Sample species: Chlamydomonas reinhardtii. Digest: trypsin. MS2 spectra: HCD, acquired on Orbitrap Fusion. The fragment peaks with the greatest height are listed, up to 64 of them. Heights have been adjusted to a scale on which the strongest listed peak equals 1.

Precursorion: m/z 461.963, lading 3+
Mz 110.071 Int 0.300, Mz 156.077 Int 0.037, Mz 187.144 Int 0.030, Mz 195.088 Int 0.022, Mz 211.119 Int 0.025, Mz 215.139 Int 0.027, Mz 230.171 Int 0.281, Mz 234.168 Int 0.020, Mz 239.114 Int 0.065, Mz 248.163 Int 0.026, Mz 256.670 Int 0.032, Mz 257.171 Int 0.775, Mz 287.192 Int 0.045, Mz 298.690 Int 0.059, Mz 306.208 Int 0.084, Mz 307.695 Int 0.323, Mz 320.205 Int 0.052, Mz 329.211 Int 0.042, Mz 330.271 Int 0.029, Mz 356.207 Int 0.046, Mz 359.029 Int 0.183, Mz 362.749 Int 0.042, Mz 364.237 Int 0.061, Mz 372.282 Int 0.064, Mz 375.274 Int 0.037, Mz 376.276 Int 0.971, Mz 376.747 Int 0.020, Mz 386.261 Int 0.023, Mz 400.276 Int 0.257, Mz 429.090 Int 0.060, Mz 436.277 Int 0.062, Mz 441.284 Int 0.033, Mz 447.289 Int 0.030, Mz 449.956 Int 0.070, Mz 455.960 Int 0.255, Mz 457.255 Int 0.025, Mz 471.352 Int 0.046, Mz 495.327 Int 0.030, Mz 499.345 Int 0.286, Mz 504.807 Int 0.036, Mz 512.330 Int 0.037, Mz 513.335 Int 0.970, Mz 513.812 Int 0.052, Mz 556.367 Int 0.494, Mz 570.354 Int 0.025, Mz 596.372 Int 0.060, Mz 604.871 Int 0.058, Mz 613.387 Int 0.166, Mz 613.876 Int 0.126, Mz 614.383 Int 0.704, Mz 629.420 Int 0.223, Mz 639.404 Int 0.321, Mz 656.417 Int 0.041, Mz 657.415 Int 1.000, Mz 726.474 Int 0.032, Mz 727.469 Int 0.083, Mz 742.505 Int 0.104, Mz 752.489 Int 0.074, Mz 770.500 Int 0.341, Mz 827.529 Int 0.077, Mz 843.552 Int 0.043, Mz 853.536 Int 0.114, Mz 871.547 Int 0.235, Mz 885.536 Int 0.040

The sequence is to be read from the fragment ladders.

Precursor: m/z 461.963; charge: 3+; neutral mass: 1382.867 Da.

y ions in order from the C-terminus, measured from water plus a proton (19.018):
y1 376.276: +357.258 = K(+229.16)
y2 513.335: +137.059 = H
y3 614.383: +101.048 = T
y4 727.469: +113.086 = L/I
y6 885.536: +158.067 = a gap (could be A + S, or G + T, in either order)
Subtracting the last y ion from MH+: 498.34 = a gap (could be L/I + R, after taking off the terminal +229.16, in either order)

b ions read from the N-terminal end; the starting point is a proton (1.007):
b1 287.192: +286.185 = G with the terminal +229.16
b2 400.276: +113.084 = L/I
b3 499.345: +99.069 = V
b4 556.367: +57.022 = G
b5 657.415: +101.048 = T
b6 770.500: +113.085 = L/I
b7 871.547: +101.047 = T
From the last b ion to the whole peptide (MH+, less water): 494.32 = a gap (could be H + K(+229.16), in either order)

The matched peptide reads (+229.16)-GLVGTLTHK(+229.16) and has a calculated mass of 1382.865 Da. The mass differences alone cannot distinguish L from I.

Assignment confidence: 99%
Marked peaks: 110.071 imm. H; 187.144 internal TL-CO; 211.119 internal TH-CO; 215.139 internal TL; 230.171 cleaved tag; 239.114 internal TH; 257.171 y2++; 287.192 b1; 298.690 y3-H2O++; 307.695 y3++; 364.237 y4++; 372.282 a2; 376.276 y1; 400.276 b2; 455.960 parent-H2O+++; 471.352 a3; 495.327 y2-H2O; 499.345 b3; 504.807 b8++; 513.335 y2; 556.367 b4; 596.372 y3-H2O; 614.383 y3; 629.420 a5; 639.404 b5-H2O; 657.415 b5; 727.469 y4; 742.505 a6; 752.489 b6-H2O; 770.500 b6; 843.552 a7; 853.536 b7-H2O; 871.547 b7; 885.536 y6